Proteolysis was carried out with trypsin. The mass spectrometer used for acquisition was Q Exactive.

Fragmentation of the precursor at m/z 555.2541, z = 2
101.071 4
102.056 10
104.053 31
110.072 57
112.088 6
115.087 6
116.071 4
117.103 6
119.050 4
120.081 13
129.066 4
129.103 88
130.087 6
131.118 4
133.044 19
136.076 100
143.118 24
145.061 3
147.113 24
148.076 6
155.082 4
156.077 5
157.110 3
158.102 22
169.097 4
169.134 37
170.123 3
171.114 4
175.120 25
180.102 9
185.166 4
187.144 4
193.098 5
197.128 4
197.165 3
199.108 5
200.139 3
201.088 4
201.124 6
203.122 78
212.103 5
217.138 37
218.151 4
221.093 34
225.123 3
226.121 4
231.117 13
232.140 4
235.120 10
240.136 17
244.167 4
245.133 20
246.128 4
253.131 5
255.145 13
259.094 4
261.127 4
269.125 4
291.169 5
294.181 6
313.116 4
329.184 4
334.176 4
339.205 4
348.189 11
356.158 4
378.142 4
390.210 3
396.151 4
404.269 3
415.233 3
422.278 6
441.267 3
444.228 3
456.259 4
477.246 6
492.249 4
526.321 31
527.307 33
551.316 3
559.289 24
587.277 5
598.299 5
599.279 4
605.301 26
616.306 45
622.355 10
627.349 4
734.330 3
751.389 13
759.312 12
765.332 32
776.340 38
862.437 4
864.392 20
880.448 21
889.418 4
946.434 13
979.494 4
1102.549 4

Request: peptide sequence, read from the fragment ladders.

From precursor m/z 555.2541 and charge 2+, the neutral mass comes to 1108.494 Da.

From a start of water plus a proton (19.018), the y ions read from the C-terminal end:
y1 147.113: +128.095 = K
y3 291.169: +144.056 = maybe G + S; order not shown
y4 348.189: +57.020 = G
y6 559.289: +211.100 = maybe N + P; order not shown
y7 616.306: +57.017 = G
y8 776.340: +160.034 = C(+57.02)
y9 889.418: +113.078 = L/I
y10 946.434: +57.016 = G
MH+ exceeds the last y ion by 163.07, corresponding to Y

b-ion series, N-terminus onward, starting at 1.007 (a proton):
b2 221.093: +220.086 = maybe G + Y; order not shown
b3 334.176: +113.083 = L/I

From these steps alone: YGLC(cam)G[211.100 Da]G[144.056 Da]K. L = Leu or Ile.

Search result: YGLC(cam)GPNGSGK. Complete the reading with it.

The gap of 211.100 is PN, calculated 211.096.
The gap of 144.056 is SG, calculated 144.053.
Its calculated mass is 1108.497 Da, and the precursor gives 1108.494.

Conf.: very high
Assigned peaks: imm(Y) = 136.076 | y1-H2O+ = 129.103 | y7+ = 616.306 | y8+ = 776.340 | b2+ = 221.093 | y1+ = 147.113 | y6+ = 559.289 | imm(C(cam)) = 133.044 | y10+ = 946.434 | y8-NH3+ = 759.312 | y4+ = 348.189 | y1-NH3+ = 130.087 | a2+ = 193.098 | y3+ = 291.169 | y7-H2O+ = 598.299 | y7-NH3+ = 599.279 | y9+ = 889.418 | b3+ = 334.176 | internal-GPN = 269.125 | internal-PNGS = 356.158 | y5-H2O+ = 444.228